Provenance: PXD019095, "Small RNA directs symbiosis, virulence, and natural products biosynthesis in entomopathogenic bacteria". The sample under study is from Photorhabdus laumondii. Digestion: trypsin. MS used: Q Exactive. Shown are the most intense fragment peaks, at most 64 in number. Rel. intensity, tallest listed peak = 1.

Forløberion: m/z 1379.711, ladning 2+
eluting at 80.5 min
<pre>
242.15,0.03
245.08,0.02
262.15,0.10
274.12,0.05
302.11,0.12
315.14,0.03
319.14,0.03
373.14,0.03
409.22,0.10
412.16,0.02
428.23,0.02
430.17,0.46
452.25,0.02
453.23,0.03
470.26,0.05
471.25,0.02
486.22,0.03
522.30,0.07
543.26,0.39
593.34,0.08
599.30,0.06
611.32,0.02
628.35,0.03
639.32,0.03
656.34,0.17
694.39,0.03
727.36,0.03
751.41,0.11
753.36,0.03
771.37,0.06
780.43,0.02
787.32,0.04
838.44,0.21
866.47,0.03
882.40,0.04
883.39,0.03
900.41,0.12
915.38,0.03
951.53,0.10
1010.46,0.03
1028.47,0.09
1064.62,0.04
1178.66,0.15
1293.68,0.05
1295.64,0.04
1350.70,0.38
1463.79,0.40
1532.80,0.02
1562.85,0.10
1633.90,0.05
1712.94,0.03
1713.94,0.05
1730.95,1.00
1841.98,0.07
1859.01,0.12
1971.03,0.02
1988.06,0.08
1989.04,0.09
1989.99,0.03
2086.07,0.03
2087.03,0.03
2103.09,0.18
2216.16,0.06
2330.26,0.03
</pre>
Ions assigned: {"y2 +SR": 262.15, "y3 +F": 409.22, "y4 +L": 522.30, "y5 +A": 593.34, "y6 +T": 694.39, "y7 +G": 751.41, "y8 +S": 838.44, "y9 +L": 951.53, "y10 +L": 1064.62, "y11 +N": 1178.66, "y12 +D": 1293.68, "y13 +G": 1350.70, "y14 +L": 1463.79, "y15 +V": 1562.85, "y16 +A": 1633.90, "y17 +P": 1730.95, "y18 +Q": 1859.01, "y19 +E": 1988.06, "y20 +D": 2103.09, "y21 +L": 2216.16, "b2 +DW": 302.11, "b3 +Q": 430.17, "b4 +L": 543.26, "b5 +L": 656.34, "b6 +D": 771.37, "b7 +E": 900.41, "b8 +Q": 1028.47, "b11 +PAV": 1295.64, "y17-18": 1712.94, "y17-17": 1713.94, "y18-17": 1841.98, "y19-17": 1971.03, "y20-17": 2086.07, "b3-18": 412.16, "b5-17": 639.32, "b6-18": 753.36, "b7-18": 882.40, "b7-17": 883.39, "b8-18": 1010.46, "b18-18": 1989.99, "a2": 274.12, "a5": 628.35, "int QL": 242.15, "int DE": 245.08, "int WQ": 315.14, "int DEQ": 373.14, "int WQL": 428.23, "int QLLD": 470.26, "int LDEQ": 486.22, "y19 isotope": 1989.04}
Sequence: DWQLLDEQPAVLGDNLLSGTALFSR - very strong, 99%
Modifications: none; Molecular formula: C123H192N32O40; Calculated mass: 2757.3974 Da; Protein match: DUF1795 domain-containing protein (GPY51_15630, A0A6L9JR20); Protein positions: 66-90; Species: Photorhabdus laumondii; Residues the ladder does not order: D1-W2, S24-R25